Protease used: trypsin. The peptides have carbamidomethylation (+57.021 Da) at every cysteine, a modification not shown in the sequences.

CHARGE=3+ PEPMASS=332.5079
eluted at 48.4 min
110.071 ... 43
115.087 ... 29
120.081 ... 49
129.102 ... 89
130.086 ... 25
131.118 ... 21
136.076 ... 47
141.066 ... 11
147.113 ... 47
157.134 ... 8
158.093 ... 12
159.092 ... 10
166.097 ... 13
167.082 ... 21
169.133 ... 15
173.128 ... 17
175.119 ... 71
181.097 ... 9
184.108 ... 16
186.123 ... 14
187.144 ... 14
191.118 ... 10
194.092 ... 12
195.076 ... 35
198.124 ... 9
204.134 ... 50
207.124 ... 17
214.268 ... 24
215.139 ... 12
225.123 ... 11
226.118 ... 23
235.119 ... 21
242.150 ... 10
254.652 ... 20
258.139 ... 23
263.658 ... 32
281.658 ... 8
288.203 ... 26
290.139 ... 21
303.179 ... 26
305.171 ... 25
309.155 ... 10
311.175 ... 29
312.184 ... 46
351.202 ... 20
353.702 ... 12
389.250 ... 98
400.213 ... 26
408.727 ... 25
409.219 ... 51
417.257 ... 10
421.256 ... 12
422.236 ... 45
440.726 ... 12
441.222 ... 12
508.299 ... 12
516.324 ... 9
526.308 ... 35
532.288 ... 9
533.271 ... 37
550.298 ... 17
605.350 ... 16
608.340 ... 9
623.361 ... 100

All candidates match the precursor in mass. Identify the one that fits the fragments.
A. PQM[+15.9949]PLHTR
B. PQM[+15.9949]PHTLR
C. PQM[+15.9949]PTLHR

PQM[+15.9949]PHTLR (B). How many b and y ions does each candidate match? 6 for A, 8 for B and 6 for C.

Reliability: 0.99
Ion assignments:
110.071 imm(H)
158.093 y1-NH3
175.119 y1
186.123 y3-H2O 2+
198.124 a2
226.118 b2
254.652 y4-H2O 2+
263.658 y4 2+
288.203 y2
303.179 y5-H2O 2+
309.155 b3-CH4SO
311.175 prec-CH4SO 3+
312.184 y5 2+
389.250 y3
440.726 y7-H2O 2+
441.222 y7-NH3 2+
508.299 y4-H2O
526.308 y4
605.350 y5-H2O
623.361 y5